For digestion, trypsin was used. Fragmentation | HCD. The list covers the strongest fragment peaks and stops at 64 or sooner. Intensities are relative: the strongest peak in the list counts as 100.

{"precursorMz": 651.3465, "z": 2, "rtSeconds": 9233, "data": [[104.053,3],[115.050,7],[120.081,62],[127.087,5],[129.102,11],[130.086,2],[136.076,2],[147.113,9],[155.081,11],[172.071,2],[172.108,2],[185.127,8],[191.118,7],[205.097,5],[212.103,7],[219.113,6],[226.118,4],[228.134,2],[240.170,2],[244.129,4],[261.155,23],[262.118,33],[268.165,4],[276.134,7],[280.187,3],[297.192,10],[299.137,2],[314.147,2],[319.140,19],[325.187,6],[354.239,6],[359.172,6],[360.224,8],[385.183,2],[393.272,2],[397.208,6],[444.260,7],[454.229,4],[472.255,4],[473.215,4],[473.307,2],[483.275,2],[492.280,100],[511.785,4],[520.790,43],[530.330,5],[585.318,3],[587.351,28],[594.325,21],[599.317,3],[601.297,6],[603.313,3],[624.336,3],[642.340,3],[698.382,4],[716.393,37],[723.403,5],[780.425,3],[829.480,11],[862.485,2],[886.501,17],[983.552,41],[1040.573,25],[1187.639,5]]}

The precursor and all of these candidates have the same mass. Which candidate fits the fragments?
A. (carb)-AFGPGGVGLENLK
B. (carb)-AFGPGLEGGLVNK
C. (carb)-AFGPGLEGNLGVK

B. For the b and y ions, the match counts are 13 for A, 19 for B and 16 for C.

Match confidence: high, 99%
What each peak is:
y1	147.113
y2	261.155
y3	360.224
y4	473.307
y5	530.330
y6	587.351
y7	716.393
y8	829.480
y9	886.501
y10	983.552
y10++	492.280
y11	1040.573
y11++	520.790
y12	1187.639
y12++	594.325
b1	115.050
b2	262.118
b3	319.140
b5	473.215
y1-H2O	129.102
y1-NH3	130.086
y2-NH3	244.129
y7-H2O	698.382
y10-H2O++	483.275
y11-H2O++	511.785
y12-H2O++	585.318
parent-H2O++	642.340
int(GP-CO)	127.087
int(GP)	155.081
int(FG)	205.097
int(GPG)	212.103
int(GGL)	228.134
int(PGL)	268.165
int(GPGL)	325.187
int(FGPG)	359.172
int(PGLE)	397.208
int(PGLEG)	454.229
imm F	120.081